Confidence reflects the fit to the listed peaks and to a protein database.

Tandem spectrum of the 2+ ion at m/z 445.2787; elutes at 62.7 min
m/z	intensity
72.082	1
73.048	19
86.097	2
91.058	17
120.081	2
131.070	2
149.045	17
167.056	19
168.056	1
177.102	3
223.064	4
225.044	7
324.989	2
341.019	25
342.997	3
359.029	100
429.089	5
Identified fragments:
177.10 a2+
72.08 imm. V
86.10 imm. L/I
120.08 imm. F
Best candidate: GFVLNLVK
Reliability: uncertain
Neutral mass: 888.543 Da

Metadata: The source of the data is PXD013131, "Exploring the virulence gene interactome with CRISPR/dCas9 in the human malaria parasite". The origin of the sample is Plasmodium falciparum 3D7. Formaldehyde cross-linked ring-stage parasites, nuclear chromatin sonicated, anti-HA immunoprecipitation of dCas9-3HA, on-bead trypsin/LysC digestion, C18 StageTip desalting; nanoLC-MS/MS data-dependent label-free on Q Exactive HF-X. Conditions of this sample: strain: 3D7. Peptides were generated by digestion with trypsin. Instrument: Q Exactive HF-X, HCD.